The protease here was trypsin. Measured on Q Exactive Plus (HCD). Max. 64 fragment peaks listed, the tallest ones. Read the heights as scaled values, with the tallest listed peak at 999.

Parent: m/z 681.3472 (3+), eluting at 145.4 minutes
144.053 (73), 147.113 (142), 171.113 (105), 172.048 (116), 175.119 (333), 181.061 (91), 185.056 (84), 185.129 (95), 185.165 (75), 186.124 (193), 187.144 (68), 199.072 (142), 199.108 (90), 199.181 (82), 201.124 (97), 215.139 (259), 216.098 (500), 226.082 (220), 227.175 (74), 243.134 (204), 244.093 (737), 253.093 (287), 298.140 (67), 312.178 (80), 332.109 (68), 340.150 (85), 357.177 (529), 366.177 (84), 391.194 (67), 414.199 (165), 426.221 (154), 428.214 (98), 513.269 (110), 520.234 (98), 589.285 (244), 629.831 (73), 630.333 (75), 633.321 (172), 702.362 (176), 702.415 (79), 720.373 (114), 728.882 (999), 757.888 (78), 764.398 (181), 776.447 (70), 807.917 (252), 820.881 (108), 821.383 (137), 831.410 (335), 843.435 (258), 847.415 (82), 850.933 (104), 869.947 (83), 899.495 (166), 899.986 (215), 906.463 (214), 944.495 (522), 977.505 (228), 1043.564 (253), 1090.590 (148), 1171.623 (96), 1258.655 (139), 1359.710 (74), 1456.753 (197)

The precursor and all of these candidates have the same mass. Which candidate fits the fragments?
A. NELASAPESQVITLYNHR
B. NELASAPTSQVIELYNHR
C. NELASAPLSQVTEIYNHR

Final answer: B, NELASAPTSQVIELYNHR. b and y ions matched: 15 for A, 20 for B and 16 for C.

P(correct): 0.99
Peaks accounted for: 171.113 -> int PT-28 | 175.119 -> y1 | 185.129 -> int LA | 199.108 -> int PT | 215.139 -> int EL-28 | 216.098 -> a2 | 226.082 -> b2-18 | 243.134 -> int EL | 244.093 -> b2 | 312.178 -> y2 | 340.150 -> b3-17 | 357.177 -> b3 | 414.199 -> int PTSQ | 426.221 -> y3 | 428.214 -> b4 | 513.269 -> int PTSQV | 589.285 -> y4 | 629.831 -> y10^2 | 630.333 -> y10^2 13C | 702.362 -> y5 | 720.373 -> y12-17^2 | 728.882 -> y12^2 | 764.398 -> y13^2 | 807.917 -> y14^2 | 831.410 -> y6 | 843.435 -> y15^2 | 944.495 -> y7 | 1043.564 -> y8 | 1171.623 -> y9 | 1258.655 -> y10 | 1359.710 -> y11 | 1456.753 -> y12